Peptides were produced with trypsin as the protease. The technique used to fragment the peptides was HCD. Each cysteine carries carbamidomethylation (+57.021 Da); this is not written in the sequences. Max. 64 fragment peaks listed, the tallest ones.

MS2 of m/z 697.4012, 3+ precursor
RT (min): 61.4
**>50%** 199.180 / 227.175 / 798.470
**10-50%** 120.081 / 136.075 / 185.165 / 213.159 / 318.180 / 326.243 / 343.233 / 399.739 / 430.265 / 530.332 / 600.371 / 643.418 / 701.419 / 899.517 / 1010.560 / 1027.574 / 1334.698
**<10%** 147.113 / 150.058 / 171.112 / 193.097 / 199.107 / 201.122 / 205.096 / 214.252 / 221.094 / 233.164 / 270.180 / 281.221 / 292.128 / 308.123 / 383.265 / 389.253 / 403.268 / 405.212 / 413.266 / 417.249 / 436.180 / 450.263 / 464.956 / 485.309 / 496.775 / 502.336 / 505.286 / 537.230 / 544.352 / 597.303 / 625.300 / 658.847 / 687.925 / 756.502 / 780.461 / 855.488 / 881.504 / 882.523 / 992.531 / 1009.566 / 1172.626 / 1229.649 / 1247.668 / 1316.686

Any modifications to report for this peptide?
No, there is none to report.

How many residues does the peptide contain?
The peptide is 20 residues long.

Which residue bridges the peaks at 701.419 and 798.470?
Here the gap is 97.051, a match for proline (P) with its residue mass of 97.053.

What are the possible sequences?
LIVIGFISGYQTPTGLSPVK
Chance of being right: 99%

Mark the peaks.
120.08 imm. F | 136.08 imm. Y | 147.11 y1 | 171.11 internal IG | 185.17 internal IV-28 | 193.10 internal GY-28 | 199.11 internal TP | 199.18 a2 | 201.12 internal IS | 205.10 internal GF | 213.16 internal IV | 221.09 internal GY | 227.18 b2 | 270.18 internal VIG | 292.13 internal YQ | 308.12 internal SGY | 318.18 internal IGF | 326.24 b3 | 343.23 y3 | 383.27 internal IVIG | 399.74 y8(2+) | 405.21 internal GFIS | 417.25 internal VIGF | 430.27 y4 | 436.18 internal SGYQ | 450.26 y9(2+) | 505.29 y10-18(2+) | 600.37 y6 | 643.42 b6 | 658.85 y13-18(2+) | 701.42 y7 | 756.50 b7 | 780.46 y8-18 | 798.47 y8 | 881.50 y9-18 | 899.52 y9 | 1009.57 y10-18 | 1027.57 y10 | 1172.63 y11-18 | 1229.65 y12-18 | 1247.67 y12 | 1316.69 y13-18 | 1334.70 y13

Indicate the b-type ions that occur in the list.
b2, b3, b6 and b7.

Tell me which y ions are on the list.
y1, y3, y4, y6, y7, y8, y9, y10, y12 and y13.